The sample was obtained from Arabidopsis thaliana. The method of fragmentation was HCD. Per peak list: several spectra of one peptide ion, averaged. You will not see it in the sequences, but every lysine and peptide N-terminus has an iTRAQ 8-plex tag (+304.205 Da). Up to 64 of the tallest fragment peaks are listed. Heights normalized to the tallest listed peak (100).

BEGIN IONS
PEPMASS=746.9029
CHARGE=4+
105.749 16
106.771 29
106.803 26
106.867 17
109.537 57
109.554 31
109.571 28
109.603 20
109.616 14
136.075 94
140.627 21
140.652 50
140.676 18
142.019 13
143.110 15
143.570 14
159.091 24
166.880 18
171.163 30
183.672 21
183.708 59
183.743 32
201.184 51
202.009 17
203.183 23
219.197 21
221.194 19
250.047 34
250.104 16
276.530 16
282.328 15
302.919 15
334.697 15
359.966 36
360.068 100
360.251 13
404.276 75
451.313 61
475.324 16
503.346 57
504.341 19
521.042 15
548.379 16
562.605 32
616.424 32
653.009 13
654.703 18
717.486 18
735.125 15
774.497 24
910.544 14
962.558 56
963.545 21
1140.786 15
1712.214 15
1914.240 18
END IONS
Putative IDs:
- VVITGMGLVSVFGNDVDAYYEK [90%]
Mods: only the fixed ones; Molecular formula: C122[13C]14H214N30[15N]2O40S; Theoretical neutral mass: 2983.5826 Da; Protein's organism: Arabidopsis thaliana; Order not shown by the fragments: M6-G7, L8-E21
Peak labels: 136.08: immonium Y, 404.28: b1, 451.31: y1, 503.35: b2, 504.34: b2 M+1, 616.42: b3, 717.49: b4, 774.50: b5, 962.56: b7